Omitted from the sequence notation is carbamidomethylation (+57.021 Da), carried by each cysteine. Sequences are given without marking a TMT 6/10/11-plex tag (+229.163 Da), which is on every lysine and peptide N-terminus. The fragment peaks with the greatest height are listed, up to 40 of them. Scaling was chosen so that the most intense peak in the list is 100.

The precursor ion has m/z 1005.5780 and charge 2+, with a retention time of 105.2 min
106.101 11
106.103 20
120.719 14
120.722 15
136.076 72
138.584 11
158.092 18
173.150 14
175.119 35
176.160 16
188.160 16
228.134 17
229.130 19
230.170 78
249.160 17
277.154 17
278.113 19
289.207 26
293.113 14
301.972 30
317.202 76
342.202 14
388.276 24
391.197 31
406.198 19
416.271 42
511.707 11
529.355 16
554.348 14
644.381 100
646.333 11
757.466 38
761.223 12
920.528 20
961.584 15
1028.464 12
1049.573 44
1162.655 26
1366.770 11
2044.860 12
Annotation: y1+ at 175.12; y8+ at 961.58; y11+ at 1366.77; b1+ at 317.20; b2+ at 416.27; b3+ at 529.36; b4+ at 644.38; b5+ at 757.47; b6+ at 920.53; b7+ at 1049.57; b8+ at 1162.66; y1-NH3+ at 158.09; y2-NH3+ at 229.13; a1+ at 289.21; a2+ at 388.28; internal NL at 228.13; internal LY-CO at 249.16; internal LY at 277.15; internal YN at 278.11; internal YE at 293.11; internal LDL at 342.20; internal LYN at 391.20; internal LYE at 406.20; immonium Y at 136.08; intact tag at 230.17
Shortlist:
* SVLDLYELYNLVIAR [0.99]
Monoisotopic mass: 2009.1400 Da
Error: +0.7 ppm
Species: Drosophila melanogaster
Observed mass: 2009.141 Da
Residues the ladder does not order: Y9-A14

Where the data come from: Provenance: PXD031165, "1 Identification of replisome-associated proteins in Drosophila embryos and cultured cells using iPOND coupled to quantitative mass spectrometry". The sample was obtained from Drosophila melanogaster. Sample details: material: whole embryos; time: 3-5 h after egg laying (post-MZT); extract: iPOND streptavidin pull-down of EdU-labelled nascent chromatin; multiplexed conditions: EdU pulse and thymidine chase replicates. Proteins were cut into peptides with trypsin. Fragmented by HCD.